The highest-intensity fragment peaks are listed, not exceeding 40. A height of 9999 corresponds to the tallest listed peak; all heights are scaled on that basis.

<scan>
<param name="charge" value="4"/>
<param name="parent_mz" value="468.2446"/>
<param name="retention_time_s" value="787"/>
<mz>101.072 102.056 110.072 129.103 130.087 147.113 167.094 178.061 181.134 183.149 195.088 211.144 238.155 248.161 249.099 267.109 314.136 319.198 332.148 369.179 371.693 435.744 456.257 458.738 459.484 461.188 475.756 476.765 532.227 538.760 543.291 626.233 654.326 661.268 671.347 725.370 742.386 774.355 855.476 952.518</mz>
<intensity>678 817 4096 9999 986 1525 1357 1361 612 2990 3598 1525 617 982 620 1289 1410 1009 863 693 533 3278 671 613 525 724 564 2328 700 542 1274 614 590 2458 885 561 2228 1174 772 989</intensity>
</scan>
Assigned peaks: no ion series assigned
ID: not identified

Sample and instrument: This sample is of Homo sapiens origin. Left ventricular myocardial biopsies from patients with aortic valve stenosis, mitral valve regurgitation and healthy donor hearts were profiled by label-free proteomics to find disease- and sex-specific protein changes. Individual samples were measured on an Orbitrap Fusion, and a pooled reference peptide mix from all groups was measured on a Q Exactive HF-X. Conditions of this sample: run type: pooled QC; method: Q Exactive HF-X, label-free data-dependent acquisition, unfractionated. The peptides result from digestion with trypsin. Fragmented by HCD.